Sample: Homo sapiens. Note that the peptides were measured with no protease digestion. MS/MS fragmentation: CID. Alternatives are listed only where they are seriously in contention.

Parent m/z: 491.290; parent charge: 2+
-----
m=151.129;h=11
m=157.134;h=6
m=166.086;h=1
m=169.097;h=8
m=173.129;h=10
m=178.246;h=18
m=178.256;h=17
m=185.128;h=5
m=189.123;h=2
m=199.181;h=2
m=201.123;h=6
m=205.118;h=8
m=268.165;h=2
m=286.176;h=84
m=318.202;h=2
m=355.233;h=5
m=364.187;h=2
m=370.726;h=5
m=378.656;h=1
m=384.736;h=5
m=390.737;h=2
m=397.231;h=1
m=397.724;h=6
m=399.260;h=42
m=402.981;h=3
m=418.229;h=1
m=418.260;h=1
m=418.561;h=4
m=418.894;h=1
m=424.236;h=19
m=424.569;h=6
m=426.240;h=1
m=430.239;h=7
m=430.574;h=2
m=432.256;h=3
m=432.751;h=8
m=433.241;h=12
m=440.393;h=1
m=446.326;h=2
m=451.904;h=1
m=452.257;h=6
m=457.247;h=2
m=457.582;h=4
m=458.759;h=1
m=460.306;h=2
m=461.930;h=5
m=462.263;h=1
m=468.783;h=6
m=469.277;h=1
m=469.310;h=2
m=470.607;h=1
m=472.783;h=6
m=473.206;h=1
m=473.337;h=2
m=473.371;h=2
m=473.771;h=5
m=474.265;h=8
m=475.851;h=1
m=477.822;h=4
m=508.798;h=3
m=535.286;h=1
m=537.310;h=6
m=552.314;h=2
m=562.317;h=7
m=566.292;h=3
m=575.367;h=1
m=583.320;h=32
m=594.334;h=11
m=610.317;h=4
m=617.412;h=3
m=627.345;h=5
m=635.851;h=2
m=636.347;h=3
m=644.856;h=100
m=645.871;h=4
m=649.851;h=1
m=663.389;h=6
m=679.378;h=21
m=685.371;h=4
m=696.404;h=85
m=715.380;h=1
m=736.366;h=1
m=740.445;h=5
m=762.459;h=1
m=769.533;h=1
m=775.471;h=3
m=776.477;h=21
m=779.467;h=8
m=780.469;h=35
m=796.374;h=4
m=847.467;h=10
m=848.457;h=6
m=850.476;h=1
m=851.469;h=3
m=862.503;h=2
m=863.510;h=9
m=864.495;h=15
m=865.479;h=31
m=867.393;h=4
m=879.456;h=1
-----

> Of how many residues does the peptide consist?
The peptide has 9 residues.

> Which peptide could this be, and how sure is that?
LLQNNLPAV
Certainty: 99%

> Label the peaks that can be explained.
189.12 [y2] | 199.18 [a2] | 268.17 [y3-H2O] | 286.18 [y3] | 355.23 [b3] | 399.26 [y4] | 469.28 [b4] | 566.29 [b5-NH3] | 583.32 [b5] | 610.32 [y6-NH3] | 627.35 [y6] | 679.38 [b6-NH3] | 696.40 [b6] | 847.47 [b8-NH3] | 851.47 [y8-NH3] | 864.50 [b8]

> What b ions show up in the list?
b3, b4, b5, b6 and b8.